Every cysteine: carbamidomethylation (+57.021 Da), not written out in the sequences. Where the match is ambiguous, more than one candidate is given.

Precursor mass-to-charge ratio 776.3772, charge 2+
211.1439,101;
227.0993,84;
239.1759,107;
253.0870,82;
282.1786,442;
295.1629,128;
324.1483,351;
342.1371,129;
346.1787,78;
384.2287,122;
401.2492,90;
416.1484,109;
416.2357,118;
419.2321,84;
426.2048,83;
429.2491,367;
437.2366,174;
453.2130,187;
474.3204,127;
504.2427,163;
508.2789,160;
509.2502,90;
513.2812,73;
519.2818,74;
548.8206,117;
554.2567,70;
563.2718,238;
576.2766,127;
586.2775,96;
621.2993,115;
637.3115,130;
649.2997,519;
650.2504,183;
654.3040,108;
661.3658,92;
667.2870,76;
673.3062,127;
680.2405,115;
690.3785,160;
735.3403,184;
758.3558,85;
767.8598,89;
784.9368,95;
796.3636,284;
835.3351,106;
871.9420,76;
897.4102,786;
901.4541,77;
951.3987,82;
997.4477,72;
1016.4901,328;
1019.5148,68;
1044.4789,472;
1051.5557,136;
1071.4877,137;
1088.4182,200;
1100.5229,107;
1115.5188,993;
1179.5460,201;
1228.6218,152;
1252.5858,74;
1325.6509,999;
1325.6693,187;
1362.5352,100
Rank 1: [Delta:H(2)C(2)]-AEPLAFTFSHDYK
Confidence in the match: moderate, 75%
Competing matches: anything else (very low, 25%)
Ions assigned: internal PL 211.1439; b2 227.0993; b4-H2O 419.2321; internal PLAF 429.2491; b4 437.2366; b5 508.2789; y5 649.2997; p-NH3(2+) 767.8598; y6 796.3636; y7 897.4102; y8 1044.4789; y9 1115.5188; y10 1228.6218; y11 1325.6509

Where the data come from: Organism(s): Homo sapiens. Protease: trypsin. Tandem mass spectra were obtained on timsTOF Pro. Charge deconvolution was applied to those fragments whose charge was readable.